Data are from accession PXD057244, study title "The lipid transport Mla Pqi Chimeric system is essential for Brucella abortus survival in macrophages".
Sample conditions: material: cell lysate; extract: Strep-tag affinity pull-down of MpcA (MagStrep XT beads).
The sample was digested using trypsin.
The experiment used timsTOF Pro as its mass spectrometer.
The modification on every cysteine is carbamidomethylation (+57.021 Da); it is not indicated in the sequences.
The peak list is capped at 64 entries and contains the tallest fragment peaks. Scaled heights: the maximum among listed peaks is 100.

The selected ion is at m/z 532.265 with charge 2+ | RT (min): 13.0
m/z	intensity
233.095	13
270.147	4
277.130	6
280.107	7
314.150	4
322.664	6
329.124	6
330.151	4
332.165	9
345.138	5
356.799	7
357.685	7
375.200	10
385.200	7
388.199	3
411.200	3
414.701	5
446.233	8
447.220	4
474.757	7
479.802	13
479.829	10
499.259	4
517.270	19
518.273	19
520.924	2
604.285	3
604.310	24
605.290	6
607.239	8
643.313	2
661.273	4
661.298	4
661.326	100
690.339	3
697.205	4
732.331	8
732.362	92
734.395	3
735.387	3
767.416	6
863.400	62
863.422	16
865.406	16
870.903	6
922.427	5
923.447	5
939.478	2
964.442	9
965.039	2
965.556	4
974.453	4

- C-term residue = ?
  Arginine (R)

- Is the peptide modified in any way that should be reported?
  No modification to report.

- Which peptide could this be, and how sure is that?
  * VTMAGSAAEAR	very high, 99%

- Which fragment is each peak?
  {"233.095": "internal TM", "314.150": "b3-H2O", "332.165": "b3", "357.685": "y8-H2O(2+)", "375.200": "y3", "446.233": "y4", "499.259": "y5-H2O", "517.270": "y5", "604.310": "y6", "643.313": "y7-H2O", "661.326": "y7", "732.362": "y8", "863.400": "y9", "964.442": "y10"}

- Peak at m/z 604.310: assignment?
  At m/z 604.310: y6, corresponding to the last 6 residues (SAAEAR), charge 1+.

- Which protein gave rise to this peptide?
  Flagellar transcriptional regulator FtcR (BruAb1_1512, Q57BZ4), residues 46 to 56.

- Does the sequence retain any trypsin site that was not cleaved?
  None.